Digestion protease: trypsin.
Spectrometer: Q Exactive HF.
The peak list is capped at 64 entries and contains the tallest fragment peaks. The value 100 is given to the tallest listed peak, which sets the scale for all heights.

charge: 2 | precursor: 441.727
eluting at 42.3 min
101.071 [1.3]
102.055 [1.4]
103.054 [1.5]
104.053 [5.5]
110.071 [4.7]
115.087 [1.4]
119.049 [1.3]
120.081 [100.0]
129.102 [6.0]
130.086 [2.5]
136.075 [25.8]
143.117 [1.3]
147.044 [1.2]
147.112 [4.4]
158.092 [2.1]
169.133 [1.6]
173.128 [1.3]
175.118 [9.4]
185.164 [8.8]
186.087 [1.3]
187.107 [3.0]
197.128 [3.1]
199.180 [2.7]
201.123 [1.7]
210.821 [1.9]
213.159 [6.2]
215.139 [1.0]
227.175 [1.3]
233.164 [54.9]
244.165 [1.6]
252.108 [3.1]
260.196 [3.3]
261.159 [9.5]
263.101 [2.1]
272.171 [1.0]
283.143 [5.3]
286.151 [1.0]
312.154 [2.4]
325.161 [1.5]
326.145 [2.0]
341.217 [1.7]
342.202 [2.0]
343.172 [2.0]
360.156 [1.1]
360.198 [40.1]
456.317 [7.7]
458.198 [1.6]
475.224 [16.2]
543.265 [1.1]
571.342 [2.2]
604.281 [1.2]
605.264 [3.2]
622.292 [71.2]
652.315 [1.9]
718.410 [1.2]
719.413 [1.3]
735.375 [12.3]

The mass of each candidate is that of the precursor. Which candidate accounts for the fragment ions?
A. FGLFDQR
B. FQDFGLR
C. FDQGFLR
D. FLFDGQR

Result: D, FLFDGQR.

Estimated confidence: 99%
Interpreted peaks:
120.081 immonium F
622.292 y5
233.164 a2
360.198 y3
475.224 y4
735.375 y6
261.159 b2
175.118 y1
605.264 y5-17
158.092 y1-17
263.101 internal FD
343.172 y3-17
458.198 y4-17
101.071 immonium Q
186.087 internal GQ
604.281 y5-18
286.151 y2-17